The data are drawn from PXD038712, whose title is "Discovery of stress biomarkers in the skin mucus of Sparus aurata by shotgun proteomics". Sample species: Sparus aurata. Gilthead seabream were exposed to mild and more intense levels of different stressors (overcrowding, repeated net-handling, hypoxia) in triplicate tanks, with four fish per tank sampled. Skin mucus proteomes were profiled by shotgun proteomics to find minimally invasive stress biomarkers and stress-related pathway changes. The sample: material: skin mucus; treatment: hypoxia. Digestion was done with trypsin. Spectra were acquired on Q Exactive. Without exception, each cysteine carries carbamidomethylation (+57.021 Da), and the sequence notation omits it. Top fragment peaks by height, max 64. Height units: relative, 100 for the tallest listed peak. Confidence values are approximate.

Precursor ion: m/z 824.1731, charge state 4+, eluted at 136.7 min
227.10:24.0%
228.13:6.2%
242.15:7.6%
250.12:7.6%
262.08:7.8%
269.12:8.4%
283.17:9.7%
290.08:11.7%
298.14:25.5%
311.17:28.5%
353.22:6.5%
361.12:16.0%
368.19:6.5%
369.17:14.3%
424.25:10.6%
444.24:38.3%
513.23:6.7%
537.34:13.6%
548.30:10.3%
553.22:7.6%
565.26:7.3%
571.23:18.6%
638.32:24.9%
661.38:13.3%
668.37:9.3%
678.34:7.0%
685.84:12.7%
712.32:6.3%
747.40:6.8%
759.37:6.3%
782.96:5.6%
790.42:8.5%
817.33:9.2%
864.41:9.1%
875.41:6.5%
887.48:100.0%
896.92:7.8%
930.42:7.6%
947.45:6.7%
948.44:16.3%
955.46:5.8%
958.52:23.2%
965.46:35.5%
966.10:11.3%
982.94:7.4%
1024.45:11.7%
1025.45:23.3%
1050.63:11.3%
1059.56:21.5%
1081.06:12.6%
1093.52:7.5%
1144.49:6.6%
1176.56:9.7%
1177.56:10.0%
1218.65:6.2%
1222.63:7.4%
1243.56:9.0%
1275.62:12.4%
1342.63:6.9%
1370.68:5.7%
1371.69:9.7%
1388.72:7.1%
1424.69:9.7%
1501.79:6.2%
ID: GPNVNTEGPVPNVILPEAASDYTAPEINSSIK - very high, 99%
Mods: none
Formula: C144H229N37O51
Monoisotopic mass: 3292.6463 Da
Intensity explained: 63%
Cleavages seen: 16 of 31
Observed mass: 3292.663 Da
Order taken from the database: G1-N3, N5-E7, G8-V10, P11-N12, P16-A19, S20-D21, N28-K32
Assignments:
- y5, 548.30
- y6, 661.38
- y7, 790.42
- y8, 887.48
- y8++, 444.24
- y9, 958.52
- y10, 1059.56
- y11, 1222.63
- y13, 1424.69
- y17++, 896.92
- b3, 269.12
- b4, 368.19
- b7, 712.32
- b10, 965.46
- b12, 1176.56
- b13, 1275.62
- b14, 1388.72
- b15, 1501.79
- b10-H2O, 947.45
- b10-NH3, 948.44
- b14-H2O, 1370.68
- b14-NH3, 1371.69
- internal-PE, 227.10
- internal-IN, 228.13
- internal-PEA, 298.14
- internal-PNV, 311.17
- internal-PEAA, 369.17
- internal-PNVI, 424.25
- internal-PNVIL, 537.34
- internal-PEAASD, 571.23
- b12 isotope, 1177.56